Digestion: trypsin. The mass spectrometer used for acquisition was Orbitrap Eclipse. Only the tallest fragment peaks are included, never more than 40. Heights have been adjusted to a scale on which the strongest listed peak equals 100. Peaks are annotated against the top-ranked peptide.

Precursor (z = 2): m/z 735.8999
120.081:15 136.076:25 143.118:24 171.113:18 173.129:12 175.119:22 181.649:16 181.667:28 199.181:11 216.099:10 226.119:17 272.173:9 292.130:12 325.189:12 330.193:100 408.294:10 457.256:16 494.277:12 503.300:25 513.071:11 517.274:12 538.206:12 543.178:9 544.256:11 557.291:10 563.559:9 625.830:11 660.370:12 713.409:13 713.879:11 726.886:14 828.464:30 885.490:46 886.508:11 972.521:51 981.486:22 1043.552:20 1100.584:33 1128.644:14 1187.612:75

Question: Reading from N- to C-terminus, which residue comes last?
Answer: That is arginine (R).

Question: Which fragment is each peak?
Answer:
  1187.612 y13
  972.521 y10
  885.490 y9
  1100.584 y12
  828.464 y8
  503.300 y5
  143.118 a2
  175.119 y1
  1043.552 y11
  171.113 b2
  726.886 precursor-H2O++
  713.409 y7-H2O
  216.099 internal SGA

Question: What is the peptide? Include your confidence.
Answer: AVISGASGPLDVATGR
Certainty: 99%
Alternative assignments: none

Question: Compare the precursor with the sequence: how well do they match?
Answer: Computed m/z 735.8992, giving +1.0 ppm error.

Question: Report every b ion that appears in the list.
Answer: b2.

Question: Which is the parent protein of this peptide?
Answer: RecBCD enzyme subunit RecD (recD, P9WHJ1), residues 476 to 491.

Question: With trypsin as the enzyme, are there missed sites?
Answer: No missed cleavages.